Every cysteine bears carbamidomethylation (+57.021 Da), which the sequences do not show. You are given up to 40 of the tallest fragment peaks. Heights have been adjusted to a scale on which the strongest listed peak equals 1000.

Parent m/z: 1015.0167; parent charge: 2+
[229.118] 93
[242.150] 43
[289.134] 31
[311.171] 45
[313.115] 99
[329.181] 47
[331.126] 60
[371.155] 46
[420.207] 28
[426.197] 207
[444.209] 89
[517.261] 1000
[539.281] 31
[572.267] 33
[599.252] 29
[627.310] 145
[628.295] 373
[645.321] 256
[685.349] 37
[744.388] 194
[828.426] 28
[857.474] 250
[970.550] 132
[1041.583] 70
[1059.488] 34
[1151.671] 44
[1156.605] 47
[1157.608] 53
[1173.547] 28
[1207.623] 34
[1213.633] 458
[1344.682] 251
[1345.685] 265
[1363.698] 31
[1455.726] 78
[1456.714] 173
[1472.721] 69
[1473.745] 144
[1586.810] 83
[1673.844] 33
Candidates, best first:
  IDAGSLQMGDALLVQPSGEK (prob. 0.99)
Mods: none | Explained intensity: 85% | Backbone bonds with an ion: 13 of 19 | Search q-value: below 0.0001 | Protein's organism: Sordaria macrospora | Order not shown by the fragments: I1-D2, A3-S5, S17-K20
Fragment annotation: y5 (517.261); y12 (1213.633); y6-NH3 (628.295); y13 iso1 (1345.685); y6 (645.321); y13 (1344.682); y8 (857.474); b5-H2O (426.197); y7 (744.388); y6-H2O (627.310); y9 (970.550); b2 (229.118); b5 (444.209); y14-NH3 (1455.726); y10 (1041.583); y14 (1472.721); int DAGS (331.126); y11 iso1 (1157.608); y11 (1156.605); int SLQ (329.181); int PSGE (371.155); int SLQ-H2O (311.171); int LQ (242.150); b7 (685.349); b11 (1059.488); b6-H2O (539.281); y4 (420.207); y16-NH3^2 (828.426)

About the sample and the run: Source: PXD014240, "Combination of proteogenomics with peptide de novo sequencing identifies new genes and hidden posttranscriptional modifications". Organism(s): Sordaria macrospora. The sample: strain: R19027 (wild type); genotype: wild type; genome: PRJNA391581; material: mycelium; time: 7 days; medium: BMM liquid medium; method: trypsin digestion, pH 8. Digested with trypsin.